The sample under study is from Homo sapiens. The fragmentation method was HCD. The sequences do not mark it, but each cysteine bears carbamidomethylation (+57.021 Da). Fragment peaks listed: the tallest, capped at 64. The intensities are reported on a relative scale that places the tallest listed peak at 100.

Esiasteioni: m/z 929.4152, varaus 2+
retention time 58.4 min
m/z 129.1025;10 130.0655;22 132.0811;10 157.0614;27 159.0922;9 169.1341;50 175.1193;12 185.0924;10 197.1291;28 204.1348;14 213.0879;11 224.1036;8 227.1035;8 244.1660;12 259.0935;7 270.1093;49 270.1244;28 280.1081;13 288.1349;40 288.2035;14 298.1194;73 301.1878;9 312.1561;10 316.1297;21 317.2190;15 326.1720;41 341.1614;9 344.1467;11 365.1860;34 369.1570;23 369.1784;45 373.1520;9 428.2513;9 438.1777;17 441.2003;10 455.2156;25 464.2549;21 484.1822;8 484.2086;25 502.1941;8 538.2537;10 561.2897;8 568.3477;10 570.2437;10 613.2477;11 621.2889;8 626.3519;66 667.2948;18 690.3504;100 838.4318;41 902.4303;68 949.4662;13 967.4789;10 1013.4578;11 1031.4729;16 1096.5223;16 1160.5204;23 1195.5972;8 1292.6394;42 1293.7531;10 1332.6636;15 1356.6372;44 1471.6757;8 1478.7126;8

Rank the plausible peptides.
* EWADPVEEPDPEVM(+15.99)AK (99%)

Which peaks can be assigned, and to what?
129.1025 y1-H2O, 159.0922 immonium W, 288.1349 a2, 298.1194 b2-H2O, 301.1878 y3-CH4SO, 312.1561 internal DPV, 316.1297 b2, 326.1720 internal PVE, 365.1860 y3, 369.1570 b3-H2O, 373.1520 internal WAD, 441.2003 internal DPVE, 455.2156 internal PVEE, 464.2549 y4, 484.1822 b4-H2O, 502.1941 b4, 538.2537 internal PDPEV, 621.2889 y11-H2O++, 626.3519 y6-CH4SO, 667.2948 internal PVEEPD, 690.3504 y6, 838.4318 y8-CH4SO, 902.4303 y8, 967.4789 y9-CH4SO, 1013.4578 y9-H2O, 1031.4729 y9, 1096.5223 y10-CH4SO, 1160.5204 y10, 1292.6394 y12-CH4SO, 1356.6372 y12, 1471.6757 y13, 1478.7126 y14-CH4SO